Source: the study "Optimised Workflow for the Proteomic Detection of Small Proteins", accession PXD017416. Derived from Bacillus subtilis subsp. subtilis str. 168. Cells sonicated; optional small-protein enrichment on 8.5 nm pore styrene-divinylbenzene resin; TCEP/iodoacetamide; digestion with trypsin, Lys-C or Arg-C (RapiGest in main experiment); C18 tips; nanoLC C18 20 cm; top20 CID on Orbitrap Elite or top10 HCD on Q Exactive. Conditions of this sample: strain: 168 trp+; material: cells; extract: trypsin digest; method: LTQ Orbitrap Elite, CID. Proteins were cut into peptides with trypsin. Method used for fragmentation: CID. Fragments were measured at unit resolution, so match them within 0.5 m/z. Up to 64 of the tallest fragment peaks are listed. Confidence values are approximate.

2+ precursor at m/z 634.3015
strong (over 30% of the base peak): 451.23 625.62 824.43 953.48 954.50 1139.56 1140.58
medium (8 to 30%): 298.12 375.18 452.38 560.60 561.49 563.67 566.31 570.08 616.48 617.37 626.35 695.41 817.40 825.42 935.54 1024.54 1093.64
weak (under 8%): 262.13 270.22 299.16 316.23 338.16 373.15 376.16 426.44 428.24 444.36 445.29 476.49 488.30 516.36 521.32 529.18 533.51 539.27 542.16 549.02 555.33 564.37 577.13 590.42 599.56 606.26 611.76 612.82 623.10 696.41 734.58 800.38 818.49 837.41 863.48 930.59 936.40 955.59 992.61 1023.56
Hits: {"KWEEEDIYR": "99%"}
Chemical formula: C57H82N14O19
Explained intensity: 66%
Cleavages seen: 8 of 8
Protein match: Isoleucine--tRNA ligase (ileS, Q45477)
Protein's organism: Bacillus subtilis
Precursor neutral mass: 1266.588 Da
Order taken from the database: none
Labelled peaks: y2 +YR = 338.16 | y3 +I = 451.23 | y4 +D = 566.31 | y5 +E = 695.41 | y6 +E = 824.43 | y7 +E = 953.48 | y8 +W = 1139.56 | b3 +KWE = 444.36 | b6 +EED = 817.40 | b7 +I = 930.59 | b8 +Y = 1093.64 | y7-H2O = 935.54 | y8-H2O^2+ = 561.49 | b2-NH3 = 298.12 | b4-H2O = 555.33 | b6-NH3 = 800.38 | precursor-H2O^2+ = 625.62 | y3 iso1 = 452.38 | y5 iso1 = 696.41 | b6 iso1 = 818.49 | y6 iso1 = 825.42 | y7 iso1 = 954.50 | y8 iso1 = 1140.58